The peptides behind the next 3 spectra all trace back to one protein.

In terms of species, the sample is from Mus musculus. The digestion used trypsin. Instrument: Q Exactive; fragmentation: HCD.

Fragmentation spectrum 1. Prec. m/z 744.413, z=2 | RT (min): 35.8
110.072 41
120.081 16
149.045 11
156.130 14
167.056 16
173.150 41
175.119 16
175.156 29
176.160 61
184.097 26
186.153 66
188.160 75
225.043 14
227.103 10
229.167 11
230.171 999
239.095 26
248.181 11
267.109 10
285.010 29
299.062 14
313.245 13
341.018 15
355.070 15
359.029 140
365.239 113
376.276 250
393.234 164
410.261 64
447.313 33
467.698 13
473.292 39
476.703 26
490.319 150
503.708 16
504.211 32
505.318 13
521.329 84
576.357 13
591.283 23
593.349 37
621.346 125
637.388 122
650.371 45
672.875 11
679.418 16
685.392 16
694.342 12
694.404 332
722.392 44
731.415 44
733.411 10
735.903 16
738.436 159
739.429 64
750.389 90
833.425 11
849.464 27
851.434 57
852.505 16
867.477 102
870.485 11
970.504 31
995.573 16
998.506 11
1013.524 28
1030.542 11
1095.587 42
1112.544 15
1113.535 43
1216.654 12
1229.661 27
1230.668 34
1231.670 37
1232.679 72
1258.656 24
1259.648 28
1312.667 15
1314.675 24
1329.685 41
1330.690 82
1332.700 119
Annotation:
m/z 120.08: Imm-F
m/z 230.17: intact tag
m/z 365.24: a1
m/z 376.28: y1
m/z 393.23: b1
m/z 473.29: y2-NH3
m/z 490.32: y2
m/z 593.35: a2
m/z 621.35: b2
m/z 637.39: y3
m/z 722.39: a3
m/z 735.90: precursor-NH3^2+
m/z 738.44: y4
m/z 750.39: b3
m/z 833.43: b4-H2O
m/z 849.46: y5-H2O
m/z 851.43: b4
m/z 867.48: y5
m/z 970.50: a5
m/z 998.51: b5
m/z 1095.59: y6
m/z 1112.54: b6
Candidate sequences:
#1 [TMT6plex]-YK[Succinyl]ETFNK[TMT6plex] (90%)

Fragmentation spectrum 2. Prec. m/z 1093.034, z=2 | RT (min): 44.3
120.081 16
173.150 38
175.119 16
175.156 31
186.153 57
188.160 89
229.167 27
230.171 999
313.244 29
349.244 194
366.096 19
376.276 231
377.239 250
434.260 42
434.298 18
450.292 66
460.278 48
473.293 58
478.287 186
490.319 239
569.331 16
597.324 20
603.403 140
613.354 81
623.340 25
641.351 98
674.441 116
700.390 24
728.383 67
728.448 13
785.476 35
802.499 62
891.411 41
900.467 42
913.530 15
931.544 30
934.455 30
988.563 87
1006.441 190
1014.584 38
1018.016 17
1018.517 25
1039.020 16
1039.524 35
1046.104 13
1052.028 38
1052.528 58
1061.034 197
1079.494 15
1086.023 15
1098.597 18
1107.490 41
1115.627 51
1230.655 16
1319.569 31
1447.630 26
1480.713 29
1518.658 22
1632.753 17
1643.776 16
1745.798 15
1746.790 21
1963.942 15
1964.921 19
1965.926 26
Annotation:
m/z 120.08: Imm-F
m/z 230.17: intact tag
m/z 349.24: a1
m/z 366.10: int. SM[Dioxidation]D
m/z 376.28: y1
m/z 377.24: b1
m/z 450.29: a2
m/z 460.28: b2-H2O
m/z 473.29: y2-NH3
m/z 478.29: b2
m/z 490.32: y2
m/z 603.40: y3
m/z 613.35: a3
m/z 623.34: b3-H2O
m/z 641.35: b3
m/z 674.44: y4
m/z 700.39: a4
m/z 728.38: b4
m/z 785.48: y5-NH3
m/z 802.50: y5
m/z 891.41: b5
m/z 913.53: y6-H2O
m/z 931.54: y6
m/z 1006.44: b6
m/z 1014.58: y7-CH4SO
m/z 1061.03: precursor-CH4SO^2+
m/z 1079.49: a7
m/z 1107.49: b7
m/z 1115.63: y8-CH4SO
m/z 1230.66: y9-CH4SO
m/z 1319.57: b9-CH4SO
m/z 1447.63: b10-CH4SO
m/z 1480.71: y11-CH4SO
m/z 1518.66: b11-CH4SO
m/z 1643.78: y12-CH4SO
m/z 1745.80: b13-CH4SO
m/z 1746.79: b13-CH4SO isotope
Candidate sequences:
#1 [TMT6plex]-FTYSM[Dioxidation]DTM[Oxidation]EQALNK[TMT6plex] (90%)

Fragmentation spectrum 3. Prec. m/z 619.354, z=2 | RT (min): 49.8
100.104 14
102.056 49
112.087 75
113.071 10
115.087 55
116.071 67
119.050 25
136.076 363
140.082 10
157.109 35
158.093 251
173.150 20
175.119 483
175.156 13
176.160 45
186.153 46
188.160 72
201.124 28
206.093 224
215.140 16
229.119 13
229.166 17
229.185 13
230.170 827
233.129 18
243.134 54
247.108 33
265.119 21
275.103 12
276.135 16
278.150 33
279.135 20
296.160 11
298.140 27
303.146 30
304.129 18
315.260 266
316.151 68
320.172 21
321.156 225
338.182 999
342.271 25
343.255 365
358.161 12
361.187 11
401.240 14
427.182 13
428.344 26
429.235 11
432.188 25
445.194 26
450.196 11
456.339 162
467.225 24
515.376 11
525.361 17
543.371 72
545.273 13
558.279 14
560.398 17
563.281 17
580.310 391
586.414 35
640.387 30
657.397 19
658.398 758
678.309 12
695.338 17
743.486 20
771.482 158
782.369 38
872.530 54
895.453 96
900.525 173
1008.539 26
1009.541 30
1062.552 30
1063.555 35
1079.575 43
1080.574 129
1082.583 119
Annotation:
m/z 102.06: Imm-E
m/z 112.09: Imm-R-NH3
m/z 136.08: Imm-Y
m/z 157.11: y1-H2O
m/z 158.09: y1-NH3
m/z 175.12: y1
m/z 201.12: int. LS
m/z 215.14: int. LE-CO
m/z 229.12: int. DL
m/z 230.17: intact tag
m/z 243.13: int. LE
m/z 298.14: int. LSD-H2O
m/z 315.26: a1
m/z 316.15: int. LSD
m/z 320.17: y2-H2O
m/z 321.16: y2-NH3
m/z 338.18: y2
m/z 343.26: b1
m/z 358.16: int. DLE
m/z 428.34: a2
m/z 429.24: int. LSDL
m/z 445.19: int. SDLE
m/z 450.20: y3-NH3
m/z 456.34: b2
m/z 467.23: y3
m/z 515.38: a3
m/z 525.36: b3-H2O
m/z 543.37: b3
m/z 563.28: y4-NH3
m/z 580.31: y4
m/z 640.39: b4-H2O
m/z 658.40: b4
m/z 678.31: y5-NH3
m/z 695.34: y5
m/z 743.49: a5
m/z 771.48: b5
m/z 782.37: y6
m/z 872.53: a6
m/z 895.45: y7
m/z 900.53: b6
Candidate sequences:
#1 [TMT6plex]-ILSDLEYR (99%)

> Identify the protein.
Nebulin (Neb, A0A571BF58).